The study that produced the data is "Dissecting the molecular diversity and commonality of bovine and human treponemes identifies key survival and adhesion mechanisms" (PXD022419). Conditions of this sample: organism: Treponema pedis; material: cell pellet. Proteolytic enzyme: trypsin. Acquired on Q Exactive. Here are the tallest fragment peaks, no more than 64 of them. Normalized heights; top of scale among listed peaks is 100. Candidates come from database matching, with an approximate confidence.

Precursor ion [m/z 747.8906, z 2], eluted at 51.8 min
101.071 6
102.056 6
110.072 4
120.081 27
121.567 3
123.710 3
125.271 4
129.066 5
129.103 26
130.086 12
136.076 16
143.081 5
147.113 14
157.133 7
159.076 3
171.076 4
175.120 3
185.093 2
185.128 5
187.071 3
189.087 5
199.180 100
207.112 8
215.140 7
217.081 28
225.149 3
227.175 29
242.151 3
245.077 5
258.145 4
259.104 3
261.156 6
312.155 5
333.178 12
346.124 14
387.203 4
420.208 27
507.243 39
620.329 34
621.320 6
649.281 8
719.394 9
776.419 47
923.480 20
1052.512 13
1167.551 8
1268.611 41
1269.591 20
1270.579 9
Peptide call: IITDEFGVLSSGEK - 0.99
Modified residues: none
Elemental formula: C66H107N15O24
Explained intensity: 79%
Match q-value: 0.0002
Protein: Aldose 1-epimerase (galM, S6A0Y7)
Location: 23-36
Precursor neutral mass: 1493.767 Da
Order not fixed by the main ion series: G12-E13
Fragment ions:
101.071 6 n/a
102.056 6 E immonium
110.072 4 n/a
120.081 27 F immonium
121.567 3 n/a
123.710 3 n/a
125.271 4 n/a
129.066 5 n/a
129.103 26 y1-H2O
130.086 12 y1-NH3
136.076 16 n/a
143.081 5 n/a
147.113 14 y1
157.133 7 n/a
159.076 3 int(GE-CO)
171.076 4 n/a
175.120 3 n/a
185.093 2 n/a
185.128 5 n/a
187.071 3 int(GE)
189.087 5 int(TD-CO)
199.180 100 a2
207.112 8 n/a
215.140 7 int(IT)
217.081 28 int(TD)
225.149 3 n/a
227.175 29 b2
242.151 3 n/a
245.077 5 int(DE)
258.145 4 y2-H2O
259.104 3 n/a
261.156 6 n/a
312.155 5 n/a
333.178 12 y3
346.124 14 int(TDE)
387.203 4 n/a
420.208 27 y4
507.243 39 y5
620.329 34 y6
621.320 6 n/a
649.281 8 n/a
719.394 9 y7
776.419 47 y8
923.480 20 y9
1052.512 13 y10
1167.551 8 y11
1268.611 41 y12
1269.591 20 n/a
1270.579 9 n/a